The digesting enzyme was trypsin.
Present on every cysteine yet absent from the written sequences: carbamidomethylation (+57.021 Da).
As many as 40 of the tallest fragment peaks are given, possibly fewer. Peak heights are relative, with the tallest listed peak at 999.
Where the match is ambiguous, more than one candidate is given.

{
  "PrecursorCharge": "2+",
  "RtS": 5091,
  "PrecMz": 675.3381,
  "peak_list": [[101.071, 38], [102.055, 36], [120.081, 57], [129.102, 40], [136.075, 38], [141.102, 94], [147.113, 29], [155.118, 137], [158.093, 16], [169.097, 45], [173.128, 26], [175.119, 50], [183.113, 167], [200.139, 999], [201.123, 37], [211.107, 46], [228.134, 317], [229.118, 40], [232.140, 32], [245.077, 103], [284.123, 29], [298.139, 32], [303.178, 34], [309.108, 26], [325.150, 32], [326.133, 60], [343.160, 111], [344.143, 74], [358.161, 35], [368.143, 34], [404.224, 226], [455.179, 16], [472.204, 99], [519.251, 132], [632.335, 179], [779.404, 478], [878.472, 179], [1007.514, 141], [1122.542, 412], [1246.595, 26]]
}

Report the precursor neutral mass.
Applying (m/z − 1.00728) × 2 yields 1348.662 Da.

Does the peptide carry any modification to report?
None.

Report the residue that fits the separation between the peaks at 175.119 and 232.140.
The peaks are 57.021 apart, matching glycine (G) with residue mass 57.021.

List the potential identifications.
NIDEVFIDTAGR
Chance of being right: 0.99

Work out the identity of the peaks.
175.119: y1; 232.140: y2; 303.178: y3; 404.224: y4; 519.251: y5; 632.335: y6; 779.404: y7; 878.472: y8; 1007.514: y9; 1122.542: y10; 228.134: b2; 343.160: b3; 472.204: b4; 158.093: y1-NH3; 211.107: b2-NH3; 325.150: b3-H2O; 326.133: b3-NH3; 455.179: b4-NH3; 200.139: a2; 201.123: int(ID-CO); 229.118: int(ID); 245.077: int(DE); 344.143: int(DEV); 358.161: int(IDE); 102.055: immonium E; 120.081: immonium F

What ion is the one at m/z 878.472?
That peak, m/z 878.472, is y8: the last 8 residues (VFIDTAGR), charge 1+.

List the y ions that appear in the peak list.
y1, y2, y3, y4, y5, y6, y7, y8, y9 and y10.

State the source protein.
Signal recognition particle receptor FtsY (ftsY, O25458, Helicobacter pylori), residues 168 to 179.

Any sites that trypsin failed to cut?
None.